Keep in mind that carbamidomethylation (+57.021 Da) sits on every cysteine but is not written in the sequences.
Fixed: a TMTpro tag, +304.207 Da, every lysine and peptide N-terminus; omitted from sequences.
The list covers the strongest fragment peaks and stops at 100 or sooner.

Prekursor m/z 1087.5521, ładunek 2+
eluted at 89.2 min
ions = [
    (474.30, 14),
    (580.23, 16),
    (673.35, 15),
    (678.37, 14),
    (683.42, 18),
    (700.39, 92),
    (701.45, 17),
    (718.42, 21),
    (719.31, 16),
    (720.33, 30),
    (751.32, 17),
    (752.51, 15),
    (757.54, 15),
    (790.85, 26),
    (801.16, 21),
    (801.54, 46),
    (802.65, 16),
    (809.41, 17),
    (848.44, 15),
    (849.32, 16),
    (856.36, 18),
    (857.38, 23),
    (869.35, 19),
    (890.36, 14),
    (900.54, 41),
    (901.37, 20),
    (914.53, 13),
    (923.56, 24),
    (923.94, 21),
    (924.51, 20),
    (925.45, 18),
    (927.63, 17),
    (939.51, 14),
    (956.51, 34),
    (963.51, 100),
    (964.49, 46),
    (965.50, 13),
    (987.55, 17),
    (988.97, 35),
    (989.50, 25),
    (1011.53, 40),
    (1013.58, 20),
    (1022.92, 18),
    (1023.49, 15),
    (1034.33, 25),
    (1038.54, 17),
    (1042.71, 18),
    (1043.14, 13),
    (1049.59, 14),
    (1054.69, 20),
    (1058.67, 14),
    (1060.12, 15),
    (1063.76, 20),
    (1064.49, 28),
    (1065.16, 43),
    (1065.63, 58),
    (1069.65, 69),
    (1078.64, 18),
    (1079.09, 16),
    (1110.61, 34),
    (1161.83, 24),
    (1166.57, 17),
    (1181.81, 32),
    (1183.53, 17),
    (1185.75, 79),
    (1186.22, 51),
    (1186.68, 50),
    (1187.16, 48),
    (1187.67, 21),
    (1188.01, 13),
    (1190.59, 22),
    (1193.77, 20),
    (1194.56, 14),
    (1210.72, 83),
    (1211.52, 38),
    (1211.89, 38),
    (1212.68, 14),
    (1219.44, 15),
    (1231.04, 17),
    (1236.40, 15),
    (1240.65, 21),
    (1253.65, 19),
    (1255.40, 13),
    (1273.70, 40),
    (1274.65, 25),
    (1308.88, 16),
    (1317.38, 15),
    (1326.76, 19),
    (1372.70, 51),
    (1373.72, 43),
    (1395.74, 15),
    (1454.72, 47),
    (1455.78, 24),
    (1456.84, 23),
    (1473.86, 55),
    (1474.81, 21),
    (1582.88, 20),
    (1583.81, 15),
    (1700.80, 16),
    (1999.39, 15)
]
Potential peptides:
* GTQEQ[+0.9840]DFYVTPETVVR: 50%
* GTQEQDFYVTPETVVR isolated at M+1: 5%
Measured neutral mass: 2173.090 Da
Labelled peaks under the best match: y6 700.39, y10 1210.72, y12 1454.72, y7 801.54, y8 900.54, b4 720.33, y12 isotope 1455.78, y9 1063.76, y8 isotope 901.37, parent-H2O^2+ 1078.64, y6-NH3 683.42, y6 isotope 701.45, b5 849.32, y7 isotope 802.65, b12 1700.80, y13 1583.81, y4 474.30

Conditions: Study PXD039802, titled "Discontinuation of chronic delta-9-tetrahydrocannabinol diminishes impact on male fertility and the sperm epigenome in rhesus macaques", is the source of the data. Organism of origin: Macaca mulatta. Experimental condition: run type: fraction series; material: seminal fluid; mixed conditions: pre-THC, moderate THC, heavy THC and post-discontinuation samples plus pooled reference. Protease for the digest: trypsin. The peptides were measured on Orbitrap Fusion. Fragment m/z values are accurate only to about 0.5.